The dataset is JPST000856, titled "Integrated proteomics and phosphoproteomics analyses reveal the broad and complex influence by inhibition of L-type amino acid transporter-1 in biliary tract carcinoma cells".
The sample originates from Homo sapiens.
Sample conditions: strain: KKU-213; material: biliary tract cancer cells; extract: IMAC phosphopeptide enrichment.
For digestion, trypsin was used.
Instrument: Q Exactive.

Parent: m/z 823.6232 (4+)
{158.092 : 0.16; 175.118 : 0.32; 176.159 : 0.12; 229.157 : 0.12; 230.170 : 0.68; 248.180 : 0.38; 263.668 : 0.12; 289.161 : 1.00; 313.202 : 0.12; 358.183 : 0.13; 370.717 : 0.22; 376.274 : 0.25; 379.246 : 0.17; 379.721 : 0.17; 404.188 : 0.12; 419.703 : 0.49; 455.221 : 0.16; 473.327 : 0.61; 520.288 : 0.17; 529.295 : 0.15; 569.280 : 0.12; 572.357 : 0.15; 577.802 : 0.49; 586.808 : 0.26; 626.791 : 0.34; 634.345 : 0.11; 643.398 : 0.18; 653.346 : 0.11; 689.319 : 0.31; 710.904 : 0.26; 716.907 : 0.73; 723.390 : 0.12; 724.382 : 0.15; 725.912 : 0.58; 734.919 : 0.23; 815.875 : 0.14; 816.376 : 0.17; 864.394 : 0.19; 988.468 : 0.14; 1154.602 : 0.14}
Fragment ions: 158.09 (y1-NH3) | 175.12 (y1) | 229.16 (b2 2+) | 230.17 (intact tag) | 263.67 (b3-H3PO4 2+) | 289.16 (y3) | 313.20 (b4-H3PO4 2+) | 370.72 (b5-H3PO4 2+) | 404.19 (y4) | 419.70 (b5 2+) | 455.22 (b6 2+) | 520.29 (b8-H3PO4 2+) | 569.28 (b8 2+) | 577.80 (b9-H3PO4 2+) | 626.79 (b9 2+) | 634.35 (b10-H3PO4 2+) | 689.32 (y7) | 815.88 (y17-H2O 2+) | 816.38 (y17-H2O 2+ isotope) | 864.39 (y18-H2O 2+) | 1154.60 (b9-H3PO4)
Likeliest peptide: [TMT6plex]-ARS[Phospho]VDALDDLT[Phospho]PPSTAESGSRSPTSN[Deamidated]GGR, probable
Theoretical neutral mass: 3290.4656 Da
Share of listed intensity explained: 54%
Bond coverage: 9 of 28
Protein match: Lipolysis-stimulated lipoprotein receptor (LSR, Q86X29)
Taxon: Homo sapiens
Neutral mass: 3290.464 Da